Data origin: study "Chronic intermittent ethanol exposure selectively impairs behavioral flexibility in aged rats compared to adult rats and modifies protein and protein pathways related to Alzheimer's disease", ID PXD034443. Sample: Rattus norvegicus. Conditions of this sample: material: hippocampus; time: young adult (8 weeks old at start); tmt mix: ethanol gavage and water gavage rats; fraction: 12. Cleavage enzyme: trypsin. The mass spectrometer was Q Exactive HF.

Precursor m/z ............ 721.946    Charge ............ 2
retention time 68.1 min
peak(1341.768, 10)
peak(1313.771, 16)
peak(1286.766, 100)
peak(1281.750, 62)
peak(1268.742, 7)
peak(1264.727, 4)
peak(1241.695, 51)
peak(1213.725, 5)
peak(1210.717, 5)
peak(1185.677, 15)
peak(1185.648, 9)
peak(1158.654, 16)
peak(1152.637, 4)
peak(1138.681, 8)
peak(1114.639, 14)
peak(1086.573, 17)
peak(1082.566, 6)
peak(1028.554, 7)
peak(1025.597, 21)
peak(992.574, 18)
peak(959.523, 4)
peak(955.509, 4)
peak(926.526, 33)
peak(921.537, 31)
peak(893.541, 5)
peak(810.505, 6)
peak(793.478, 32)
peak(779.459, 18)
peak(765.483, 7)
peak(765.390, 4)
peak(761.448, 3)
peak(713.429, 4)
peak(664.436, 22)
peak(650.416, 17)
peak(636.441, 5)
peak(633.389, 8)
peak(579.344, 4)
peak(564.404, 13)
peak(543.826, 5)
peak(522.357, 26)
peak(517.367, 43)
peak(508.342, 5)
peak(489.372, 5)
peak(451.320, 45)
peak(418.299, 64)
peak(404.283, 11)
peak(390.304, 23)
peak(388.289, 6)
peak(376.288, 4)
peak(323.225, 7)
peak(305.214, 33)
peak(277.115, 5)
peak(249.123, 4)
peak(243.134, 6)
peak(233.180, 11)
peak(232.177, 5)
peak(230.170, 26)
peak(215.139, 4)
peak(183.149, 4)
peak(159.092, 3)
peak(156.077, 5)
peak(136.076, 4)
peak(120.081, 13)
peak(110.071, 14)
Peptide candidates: {"[+304.2071]-LVFEQAK[+304.2071]": "very high"}
Molecular formula: C55[13C]14H113N11[15N]4O17
Monoisotopic mass: 1441.8790 Da
Matched intensity: 48%
Cleavages seen: 6 of 6
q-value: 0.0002
Protein's organism: Rattus norvegicus
Precursor neutral mass: 1441.877 Da
Assignments: 451.320 [y1], 522.357 [y2], 650.416 [y3], 779.459 [y4], 926.526 [y5], 1025.597 [y6], 418.299 [b1], 517.367 [b2], 664.436 [b3], 793.478 [b4], 921.537 [b5], 992.574 [b6], 633.389 [y3-NH3], 761.448 [y4-H2O], 390.304 [a1], 489.372 [a2], 636.441 [a3], 765.483 [a4], 893.541 [a5], 713.429 [parent-NH3++], 120.081 [immonium F], 305.214 [cleaved tag]